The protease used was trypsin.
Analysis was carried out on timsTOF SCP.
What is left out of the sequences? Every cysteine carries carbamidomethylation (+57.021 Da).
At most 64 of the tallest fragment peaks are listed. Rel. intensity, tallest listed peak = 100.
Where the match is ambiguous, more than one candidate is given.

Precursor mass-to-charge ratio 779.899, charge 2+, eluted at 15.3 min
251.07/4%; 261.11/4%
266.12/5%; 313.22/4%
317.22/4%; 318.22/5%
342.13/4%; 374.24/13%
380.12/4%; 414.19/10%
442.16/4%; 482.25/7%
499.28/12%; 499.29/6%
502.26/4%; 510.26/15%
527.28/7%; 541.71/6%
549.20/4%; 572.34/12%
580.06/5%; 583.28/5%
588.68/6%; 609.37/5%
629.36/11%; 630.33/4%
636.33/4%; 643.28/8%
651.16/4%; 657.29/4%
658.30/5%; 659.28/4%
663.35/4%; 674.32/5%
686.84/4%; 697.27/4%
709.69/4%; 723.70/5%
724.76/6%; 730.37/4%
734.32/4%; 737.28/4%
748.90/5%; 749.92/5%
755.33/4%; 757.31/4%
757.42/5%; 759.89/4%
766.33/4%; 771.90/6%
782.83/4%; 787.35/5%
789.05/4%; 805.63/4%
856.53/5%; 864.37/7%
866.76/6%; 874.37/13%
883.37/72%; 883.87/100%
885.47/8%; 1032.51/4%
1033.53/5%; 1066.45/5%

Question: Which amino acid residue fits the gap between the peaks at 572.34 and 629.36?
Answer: The match is glycine (G): gap 57.02, residue mass 57.02.

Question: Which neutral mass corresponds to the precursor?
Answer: (m/z − 1.00728) × 2 = 1557.783 Da.

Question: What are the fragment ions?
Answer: {"y3 +LGK": 317.22, "y4 +G": 374.24, "y6 +PT": 572.34, "y7 +G": 629.36, "y8 +Q": 757.42, "y10 +GA": 885.47, "y11 +M[+15.9949]": 1032.51, "y13(2+) +NI": 630.33, "b4": 414.19, "b5 +I": 527.28, "b6 +M[+15.9949]": 674.32, "b5-NH3": 510.26, "b6-NH3": 657.29, "a5": 499.29}

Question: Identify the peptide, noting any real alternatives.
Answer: LGENIM[+15.9949]GAQGPTGLGK
Probability: 99%

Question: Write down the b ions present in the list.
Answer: b4, b5 and b6.